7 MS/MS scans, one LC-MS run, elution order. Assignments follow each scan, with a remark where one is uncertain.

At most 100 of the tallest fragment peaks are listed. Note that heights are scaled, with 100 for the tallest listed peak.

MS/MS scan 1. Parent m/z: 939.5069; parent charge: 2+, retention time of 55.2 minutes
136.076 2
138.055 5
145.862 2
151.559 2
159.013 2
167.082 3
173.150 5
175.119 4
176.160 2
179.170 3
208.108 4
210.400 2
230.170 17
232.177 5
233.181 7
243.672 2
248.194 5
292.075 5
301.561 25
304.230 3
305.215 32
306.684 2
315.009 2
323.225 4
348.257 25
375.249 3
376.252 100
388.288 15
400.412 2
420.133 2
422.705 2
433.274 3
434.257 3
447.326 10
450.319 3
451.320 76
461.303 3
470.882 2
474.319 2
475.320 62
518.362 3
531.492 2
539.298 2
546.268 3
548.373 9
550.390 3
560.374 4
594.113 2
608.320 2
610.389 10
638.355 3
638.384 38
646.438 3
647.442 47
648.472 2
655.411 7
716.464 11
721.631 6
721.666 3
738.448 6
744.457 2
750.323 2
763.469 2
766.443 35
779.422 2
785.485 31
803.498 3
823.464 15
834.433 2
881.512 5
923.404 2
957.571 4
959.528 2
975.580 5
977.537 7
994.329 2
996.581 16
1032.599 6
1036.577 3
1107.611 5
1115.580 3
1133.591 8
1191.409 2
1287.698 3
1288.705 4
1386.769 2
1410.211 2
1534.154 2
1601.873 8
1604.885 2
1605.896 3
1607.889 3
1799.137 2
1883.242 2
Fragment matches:
m/z 451.320: y1 +K[+304.2071]
m/z 550.390: y2 +V
m/z 647.442: y3 +P
m/z 376.252: b1 +[+304.2071]-A
m/z 475.320: b2 +V
m/z 638.384: b3 +Y
m/z 766.443: b4 +Q
m/z 823.464: b5 +G
m/z 977.537: b7 +PG
m/z 716.464: y4-H3PO4
m/z 803.498: y5-H3PO4
m/z 957.571: y7-H3PO4
m/z 959.528: b7-H2O
m/z 1133.591: b9-H3PO4
m/z 348.257: a1
m/z 447.326: a2
m/z 610.389: a3
m/z 738.448: a4
m/z 136.076: Y immonium
m/z 305.215: tag ion
What it could be:
1) [+304.2071]-AVYQGPGSS[+79.9663]PVK[+304.2071] | 95%
Cleavages seen: 9 of 11 | Protein match: Catechol O-methyltransferase (Comt, O88587) | Observed mass: 1876.999 Da

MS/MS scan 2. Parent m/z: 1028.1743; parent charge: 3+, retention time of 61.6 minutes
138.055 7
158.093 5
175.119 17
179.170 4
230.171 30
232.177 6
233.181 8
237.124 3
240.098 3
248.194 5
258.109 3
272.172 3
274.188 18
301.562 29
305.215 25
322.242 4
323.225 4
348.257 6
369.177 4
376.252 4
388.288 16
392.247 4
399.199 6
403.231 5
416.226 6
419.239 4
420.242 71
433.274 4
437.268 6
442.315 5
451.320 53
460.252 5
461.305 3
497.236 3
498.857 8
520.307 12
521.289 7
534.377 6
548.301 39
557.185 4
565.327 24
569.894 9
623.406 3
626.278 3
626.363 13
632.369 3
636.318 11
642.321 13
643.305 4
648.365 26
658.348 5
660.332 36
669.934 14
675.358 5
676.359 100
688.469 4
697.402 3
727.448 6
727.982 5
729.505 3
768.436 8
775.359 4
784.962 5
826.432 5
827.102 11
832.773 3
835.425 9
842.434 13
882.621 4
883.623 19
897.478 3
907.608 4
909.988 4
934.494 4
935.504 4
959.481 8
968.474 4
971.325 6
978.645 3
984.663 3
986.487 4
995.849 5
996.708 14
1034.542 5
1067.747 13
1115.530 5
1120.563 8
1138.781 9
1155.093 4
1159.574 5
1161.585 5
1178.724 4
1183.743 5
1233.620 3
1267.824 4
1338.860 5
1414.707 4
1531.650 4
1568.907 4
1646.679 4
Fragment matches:
m/z 451.320: y1 +K[+304.2071]
m/z 883.623: y2 +K[+304.2071]
m/z 442.315: y2^2
m/z 996.708: y3 +L
m/z 498.857: y3^2
m/z 1067.747: y4 +A
m/z 534.377: y4^2
m/z 1138.781: y5 +A
m/z 569.894: y5^2
m/z 1267.824: y6 +E
m/z 1338.860: y7 +A
m/z 669.934: y7^2
m/z 727.448: y8^2 +D
m/z 1568.907: y9 +D
m/z 784.962: y9^2
m/z 935.504: y12^2 +GED
m/z 420.242: b1 +[+304.2071]-D
m/z 548.301: b2 +Q
m/z 676.359: b3 +Q
m/z 1034.542: y14-H3PO4^2
m/z 1155.093: y17-H3PO4^2
m/z 658.348: b3-H2O
m/z 842.434: b5-H2O
m/z 986.487: b7-H3PO4
m/z 1115.530: b8-H3PO4
m/z 1531.650: b12-H3PO4
m/z 1646.679: b13-H3PO4
m/z 392.247: a1
m/z 520.307: a2
m/z 648.365: a3
m/z 688.469: internal-AALK[+304.2071]
m/z 305.215: tag ion
What it could be:
1) [+304.2071]-DQQPSGS[+79.9663]EGEDDDAEAALK[+304.2071]K[+304.2071] | 70%
2) [+304.2071]-DQQPS[+79.9663]GSEGEDDDAEAALK[+304.2071]K[+304.2071] | 25%
The peaks do not settle the modification site.
Protein match: THUMP domain-containing protein 1 (Thumpd1, Q99J36) | Observed mass: 3081.501 Da

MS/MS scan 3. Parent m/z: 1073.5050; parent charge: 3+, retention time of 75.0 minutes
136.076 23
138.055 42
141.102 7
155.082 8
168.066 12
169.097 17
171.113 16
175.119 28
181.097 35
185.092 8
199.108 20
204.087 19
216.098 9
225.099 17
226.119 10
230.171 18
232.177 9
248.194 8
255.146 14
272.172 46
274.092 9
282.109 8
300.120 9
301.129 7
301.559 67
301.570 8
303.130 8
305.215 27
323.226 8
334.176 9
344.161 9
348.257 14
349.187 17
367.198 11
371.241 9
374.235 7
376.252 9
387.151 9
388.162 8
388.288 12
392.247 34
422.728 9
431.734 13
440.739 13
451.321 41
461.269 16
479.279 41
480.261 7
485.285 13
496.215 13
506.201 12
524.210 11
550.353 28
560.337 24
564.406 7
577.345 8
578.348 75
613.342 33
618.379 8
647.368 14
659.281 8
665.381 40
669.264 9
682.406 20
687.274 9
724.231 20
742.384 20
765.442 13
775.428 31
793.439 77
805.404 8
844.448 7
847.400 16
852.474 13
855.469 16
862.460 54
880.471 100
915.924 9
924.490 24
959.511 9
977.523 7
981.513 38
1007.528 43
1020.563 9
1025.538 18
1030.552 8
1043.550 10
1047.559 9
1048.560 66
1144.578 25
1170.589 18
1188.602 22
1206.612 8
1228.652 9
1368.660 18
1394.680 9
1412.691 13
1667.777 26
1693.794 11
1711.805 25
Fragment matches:
m/z 175.119: y1 +R
m/z 272.172: y2 +P
m/z 371.241: y3 +V
m/z 485.285: y4 +N
m/z 613.342: y5 +Q
m/z 742.384: y6 +E
m/z 855.469: y7 +L
m/z 392.247: b1 +[+304.2071]-S
m/z 479.279: b2 +S
m/z 578.348: b3 +V
m/z 665.381: b4 +S
m/z 793.439: b5 +Q
m/z 880.471: b6 +S
m/z 977.523: b7 +P
m/z 1048.560: b8 +A
m/z 255.146: y2-NH3
m/z 924.490: y8-H3PO4
m/z 1025.538: y9-H3PO4
m/z 1188.602: y10-H3PO4
m/z 1412.691: y12-H3PO4
m/z 1711.805: y15-H3PO4
m/z 461.269: b2-H2O
m/z 560.337: b3-H2O
m/z 647.368: b4-H2O
m/z 775.428: b5-H2O
m/z 862.460: b6-H2O
m/z 959.511: b7-H2O
m/z 1030.552: b8-H2O
m/z 1228.652: b10-H2O
m/z 550.353: a3
m/z 765.442: a5
m/z 852.474: a6
m/z 1020.563: a8
m/z 141.102: internal-PA-CO
m/z 169.097: internal-PA
m/z 171.113: internal-PT-CO
m/z 181.097: internal-PT-H2O
m/z 185.092: internal-SP
m/z 199.108: internal-PT
m/z 216.098: internal-SQ
m/z 225.099: internal-SH
m/z 282.109: internal-PSD-H2O
m/z 300.120: internal-PSD
m/z 301.129: internal-HY
m/z 303.130: internal-SQS
m/z 367.198: internal-PAPT
m/z 387.151: internal-PSDS
m/z 388.162: internal-SHY
m/z 524.210: internal-PSDSH
m/z 687.274: internal-PSDSHY
m/z 136.076: Y immonium
m/z 305.215: tag ion
What it could be:
1) [+304.2071]-SSVSQSPAPTYPSDSHYTS[+79.9663]LEQNVPR | 90%
2) [+304.2071]-SSVSQSPAPTYPSDS[+79.9663]HYTSLEQNVPR | 5%
The peaks do not settle the modification site.
Cleavages seen: 15 of 25 | Protein match: Protein bassoon (Bsn, O88737) | Observed mass: 3217.493 Da

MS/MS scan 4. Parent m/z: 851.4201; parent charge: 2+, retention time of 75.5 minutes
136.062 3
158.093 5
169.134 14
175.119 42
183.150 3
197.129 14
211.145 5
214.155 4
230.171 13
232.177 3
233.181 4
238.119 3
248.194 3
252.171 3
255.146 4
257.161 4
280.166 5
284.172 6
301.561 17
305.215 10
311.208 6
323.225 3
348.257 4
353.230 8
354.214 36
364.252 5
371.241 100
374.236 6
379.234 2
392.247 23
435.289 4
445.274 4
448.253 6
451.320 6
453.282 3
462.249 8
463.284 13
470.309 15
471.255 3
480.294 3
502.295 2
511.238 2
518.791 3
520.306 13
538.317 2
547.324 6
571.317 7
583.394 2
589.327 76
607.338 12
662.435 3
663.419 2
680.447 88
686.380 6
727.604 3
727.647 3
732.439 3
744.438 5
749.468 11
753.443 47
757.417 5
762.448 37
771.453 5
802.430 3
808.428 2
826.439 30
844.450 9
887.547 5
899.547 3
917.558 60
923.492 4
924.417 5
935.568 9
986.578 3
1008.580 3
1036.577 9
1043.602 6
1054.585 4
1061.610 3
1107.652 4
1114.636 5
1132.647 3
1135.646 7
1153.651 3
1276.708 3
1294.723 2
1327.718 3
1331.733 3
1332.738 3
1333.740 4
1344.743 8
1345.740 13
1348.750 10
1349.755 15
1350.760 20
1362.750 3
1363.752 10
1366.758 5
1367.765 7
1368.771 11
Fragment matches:
m/z 175.119: y1 +R
m/z 371.241: y3 +PV
m/z 470.309: y4 +V
m/z 583.394: y5 +L
m/z 680.447: y6 +P
m/z 392.247: b1 +[+304.2071]-S
m/z 463.284: b2 +A
m/z 520.306: b3 +G
m/z 158.093: y1-NH3
m/z 257.161: y2-NH3
m/z 353.230: y3-H2O
m/z 354.214: y3-NH3
m/z 453.282: y4-NH3
m/z 663.419: y6-NH3
m/z 749.468: y7-H3PO4
m/z 917.558: y9-H3PO4
m/z 445.274: b2-H2O
m/z 502.295: b3-H2O
m/z 589.327: b4-H3PO4
m/z 686.380: b5-H3PO4
m/z 757.417: b6-H3PO4
m/z 924.417: b7-H3PO4
m/z 364.252: a1
m/z 435.289: a2
m/z 802.430: precursor-H3PO4^2
m/z 169.134: internal-VP-CO
m/z 183.150: internal-PL-CO
m/z 197.129: internal-VP
m/z 211.145: internal-PL
m/z 305.215: tag ion
What it could be:
1) [+304.2071]-SAGS[+79.9663]PAS[+79.9663]PLVPVR | 99%
Cleavages seen: 8 of 12 | Protein match: Potassium/sodium hyperpolarization-activated cyclic nucleotide-gated channel 3 (Hcn3, O88705) | Observed mass: 1700.826 Da

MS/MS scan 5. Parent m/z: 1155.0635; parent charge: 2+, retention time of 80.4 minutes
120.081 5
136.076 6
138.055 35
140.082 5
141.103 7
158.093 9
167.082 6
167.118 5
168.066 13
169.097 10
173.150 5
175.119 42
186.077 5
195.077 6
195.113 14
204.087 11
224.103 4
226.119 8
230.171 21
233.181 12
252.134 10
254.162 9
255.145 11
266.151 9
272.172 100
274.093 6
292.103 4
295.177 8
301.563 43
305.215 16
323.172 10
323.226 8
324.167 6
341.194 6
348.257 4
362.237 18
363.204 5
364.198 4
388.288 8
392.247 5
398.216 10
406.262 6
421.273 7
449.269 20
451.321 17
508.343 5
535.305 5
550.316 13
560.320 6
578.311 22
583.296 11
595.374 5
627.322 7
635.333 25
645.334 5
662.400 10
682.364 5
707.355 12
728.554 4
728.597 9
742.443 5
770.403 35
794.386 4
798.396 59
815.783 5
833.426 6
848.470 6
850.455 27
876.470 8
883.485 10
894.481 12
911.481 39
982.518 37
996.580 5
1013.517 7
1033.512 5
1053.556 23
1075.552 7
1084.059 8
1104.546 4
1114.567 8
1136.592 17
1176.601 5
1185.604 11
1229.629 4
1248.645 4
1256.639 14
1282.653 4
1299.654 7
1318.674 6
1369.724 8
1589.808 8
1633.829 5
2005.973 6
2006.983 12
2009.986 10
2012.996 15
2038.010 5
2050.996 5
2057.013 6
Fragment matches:
m/z 175.119: y1 +R
m/z 272.172: y2 +P
m/z 362.237: b1 +[+304.2071]-G
m/z 449.269: b2 +S
m/z 578.311: b3 +E
m/z 635.333: b4 +G
m/z 798.396: b5 +Y
m/z 911.481: b6 +L
m/z 982.518: b7 +A
m/z 1053.556: b8 +A
m/z 158.093: y1-NH3
m/z 254.162: y2-H2O
m/z 255.145: y2-NH3
m/z 341.194: y3-H3PO4
m/z 627.322: y6-H3PO4
m/z 894.481: y9-H3PO4
m/z 1229.629: y12-H3PO4
m/z 1633.829: y16-H3PO4
m/z 1136.592: b9-H2O
m/z 1299.654: b10-H2O
m/z 421.273: a2
m/z 550.316: a3
m/z 770.403: a5
m/z 883.485: a6
m/z 141.103: internal-PA-CO
m/z 169.097: internal-PA
m/z 136.076: Y immonium
m/z 305.215: tag ion
What it could be:
1) [+304.2071]-GSEGYLAATYPAVGQTS[+79.9663]PR | 85%
2) [+304.2071]-GSEGYLAAT[+79.9663]YPAVGQTSPR | 10%
The peaks do not settle the modification site.
Cleavages seen: 10 of 18 | Protein match: Neurofibromin (Nf1, Q04690) | Observed mass: 2308.112 Da

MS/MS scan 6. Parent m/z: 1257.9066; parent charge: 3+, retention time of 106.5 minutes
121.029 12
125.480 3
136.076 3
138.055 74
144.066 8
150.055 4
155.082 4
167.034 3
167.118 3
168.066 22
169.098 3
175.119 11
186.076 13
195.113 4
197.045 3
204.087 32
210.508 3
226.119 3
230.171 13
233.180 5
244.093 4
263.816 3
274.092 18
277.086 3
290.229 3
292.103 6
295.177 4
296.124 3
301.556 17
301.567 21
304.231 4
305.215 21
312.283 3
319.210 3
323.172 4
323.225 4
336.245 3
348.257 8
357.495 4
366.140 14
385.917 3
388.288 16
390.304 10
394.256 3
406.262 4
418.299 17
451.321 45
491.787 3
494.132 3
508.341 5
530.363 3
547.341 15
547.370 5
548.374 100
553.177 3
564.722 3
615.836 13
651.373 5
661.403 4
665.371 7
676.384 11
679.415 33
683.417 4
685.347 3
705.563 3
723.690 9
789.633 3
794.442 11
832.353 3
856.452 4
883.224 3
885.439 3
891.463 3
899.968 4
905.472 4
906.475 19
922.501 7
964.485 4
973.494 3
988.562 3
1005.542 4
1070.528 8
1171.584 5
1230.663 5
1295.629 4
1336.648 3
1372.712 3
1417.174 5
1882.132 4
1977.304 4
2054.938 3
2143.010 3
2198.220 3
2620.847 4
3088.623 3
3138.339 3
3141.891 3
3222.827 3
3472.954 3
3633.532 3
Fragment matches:
m/z 451.321: y1 +K[+304.2071]
m/z 548.374: y2 +P
m/z 679.415: y3 +M
m/z 794.442: y4 +D
m/z 922.501: y5 +Q
m/z 418.299: b1 +[+304.2071]-L
m/z 547.341: b2 +E
m/z 676.384: b3 +E
m/z 906.475: b5 +TE
m/z 1005.542: b6 +V
m/z 530.363: y2-H2O
m/z 661.403: y3-H2O
m/z 905.472: y5-NH3
m/z 1230.663: b8-H3PO4
m/z 615.836: b8-H3PO4^2
m/z 665.371: b9-H3PO4^2
m/z 973.494: b15-H3PO4^2
m/z 390.304: a1
m/z 136.076: Y immonium
m/z 305.215: tag ion
What it could be:
1) [+304.2071]-LEETEVRS[+79.9663]VASNQSEM[+15.9949]EYS[+79.9663]SLQDMPK[+304.2071] | 25%
2) [+304.2071]-LEETEVRS[+79.9663]VASNQS[+79.9663]EM[+15.9949]EYSSLQDMPK[+304.2071] | 25%
3) [+304.2071]-LEETEVRS[+79.9663]VAS[+79.9663]NQSEM[+15.9949]EYSSLQDMPK[+304.2071] | 20%
4) [+304.2071]-LEETEVRS[+79.9663]VASNQSEM[+15.9949]EYSS[+79.9663]LQDMPK[+304.2071] | 15%
The peaks do not settle the modification site.
Protein match: Cell cycle and apoptosis regulator protein 2 (Ccar2, Q8VDP4) | Observed mass: 3770.698 Da

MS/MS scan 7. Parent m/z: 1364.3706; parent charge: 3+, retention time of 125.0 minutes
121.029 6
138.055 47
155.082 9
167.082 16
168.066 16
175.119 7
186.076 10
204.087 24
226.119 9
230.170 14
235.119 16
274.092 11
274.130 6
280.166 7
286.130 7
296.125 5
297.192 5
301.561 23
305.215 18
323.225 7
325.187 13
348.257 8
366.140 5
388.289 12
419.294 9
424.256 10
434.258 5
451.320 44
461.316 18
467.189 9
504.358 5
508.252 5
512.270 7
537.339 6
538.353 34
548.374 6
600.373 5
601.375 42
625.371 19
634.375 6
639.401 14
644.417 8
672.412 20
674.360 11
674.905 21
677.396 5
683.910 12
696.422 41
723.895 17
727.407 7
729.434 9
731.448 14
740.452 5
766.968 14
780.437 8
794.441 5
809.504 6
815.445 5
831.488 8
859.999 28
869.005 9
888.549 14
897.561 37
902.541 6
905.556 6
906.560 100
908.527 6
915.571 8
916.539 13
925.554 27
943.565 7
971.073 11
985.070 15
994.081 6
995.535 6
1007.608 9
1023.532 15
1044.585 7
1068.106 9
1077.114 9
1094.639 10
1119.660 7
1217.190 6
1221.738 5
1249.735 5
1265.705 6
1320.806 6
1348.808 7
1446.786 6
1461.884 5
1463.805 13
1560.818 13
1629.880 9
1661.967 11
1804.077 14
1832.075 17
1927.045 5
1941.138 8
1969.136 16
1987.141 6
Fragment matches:
m/z 451.320: y1 +K[+304.2071]
m/z 538.353: y2 +S
m/z 639.401: y3 +T
m/z 696.422: y4 +G
m/z 809.504: y5 +L
m/z 906.560: y6 +P
m/z 1007.608: y7 +T
m/z 1094.639: y8 +S
m/z 1265.705: y10 +GN
m/z 1463.805: y12 +PT
m/z 461.316: b1 +[+304.2071]-R
m/z 1023.532: b7
m/z 512.270: b7^2
m/z 674.360: b11^2
m/z 1446.786: b12 +V
m/z 723.895: b12^2
m/z 780.437: b13^2 +I
m/z 888.549: y6-H2O
m/z 1629.880: y14-H3PO4
m/z 815.445: y14-H3PO4^2
m/z 1927.045: y17-H3PO4
m/z 601.375: b3-H3PO4
m/z 672.412: b4-H3PO4
m/z 729.434: b5-H3PO4
m/z 925.554: b7-H3PO4
m/z 1249.735: b11-H3PO4
m/z 625.371: b11-H3PO4^2
m/z 1348.808: b12-H3PO4
m/z 674.905: b12-H3PO4^2
m/z 1461.884: b13-H3PO4
m/z 731.448: b13-H3PO4^2
m/z 766.968: b14-H3PO4^2
m/z 1661.967: b15-H3PO4
m/z 831.488: b15-H3PO4^2
m/z 859.999: b16-H3PO4^2
m/z 1832.075: b17-H3PO4
m/z 916.539: b17-H3PO4^2
m/z 1969.136: b18-H3PO4
m/z 985.070: b18-H3PO4^2
m/z 1077.114: b20-H3PO4^2
m/z 504.358: a2
m/z 995.535: a7
m/z 155.082: internal-GP
m/z 226.119: internal-AGP
m/z 235.119: internal-HP
m/z 325.187: internal-AGPV
m/z 424.256: internal-PGAVV
m/z 537.339: internal-PGAVVI
m/z 305.215: tag ion
What it could be:
1) [+304.2071]-RAS[+79.9663]AGPVPGAVVIAEGLHPSLPS[+79.9663]PTGNSTPLGTSK[+304.2071] | 90%
Cleavages seen: 15 of 34 | Protein match: TBC1 domain family member 10B (Tbc1d10b, Q8BHL3) | Observed mass: 4090.090 Da

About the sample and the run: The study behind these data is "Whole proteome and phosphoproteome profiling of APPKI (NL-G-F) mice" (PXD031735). Sample from Mus musculus. Recorded for this sample: material: brain. The proteins underwent trypsin digestion. MS/MS on Q Exactive HF, fragmentation by HCD.